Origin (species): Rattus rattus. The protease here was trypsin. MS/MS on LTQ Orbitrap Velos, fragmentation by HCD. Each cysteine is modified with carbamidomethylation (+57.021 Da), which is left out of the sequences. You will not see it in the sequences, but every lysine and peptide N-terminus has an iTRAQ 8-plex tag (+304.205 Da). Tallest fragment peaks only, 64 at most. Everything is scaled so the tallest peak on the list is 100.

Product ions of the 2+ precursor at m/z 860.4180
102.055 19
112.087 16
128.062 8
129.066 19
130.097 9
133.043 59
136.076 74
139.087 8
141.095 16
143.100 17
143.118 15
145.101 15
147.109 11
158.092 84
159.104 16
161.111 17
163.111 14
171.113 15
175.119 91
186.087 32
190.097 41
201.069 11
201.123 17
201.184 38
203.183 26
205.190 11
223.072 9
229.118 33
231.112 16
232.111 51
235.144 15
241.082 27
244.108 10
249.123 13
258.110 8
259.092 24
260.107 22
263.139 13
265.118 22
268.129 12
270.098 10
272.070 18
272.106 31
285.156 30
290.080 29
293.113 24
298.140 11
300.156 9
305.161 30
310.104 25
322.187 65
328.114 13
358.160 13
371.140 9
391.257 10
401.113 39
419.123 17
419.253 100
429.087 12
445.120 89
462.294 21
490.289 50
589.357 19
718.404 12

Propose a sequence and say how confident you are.
NAVEECVYEFR - 0.99

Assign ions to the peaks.
* 419.253 = b1
* 175.119 = y1
* 158.092 = y1-NH3
* 136.076 = imm(Y)
* 322.187 = y2
* 133.043 = imm(C(cam))
* 490.289 = b2
* 401.113 = internal EEC-H2O
* 305.161 = y2-NH3
* 462.294 = a2
* 102.055 = imm(E)
* 589.357 = b3
* 419.123 = internal EEC
* 112.087 = imm(R-NH3)
* 358.160 = internal VEE
* 718.404 = b4
* 391.257 = a1
* 300.156 = internal AVE

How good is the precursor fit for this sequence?
Calc. m/z 860.4193, error -1.5 ppm.

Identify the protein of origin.
Heat shock protein 105 kDa (Hsph1, Q66HA8, Rattus norvegicus), residues 637 to 647.

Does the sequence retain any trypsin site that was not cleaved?
None were missed.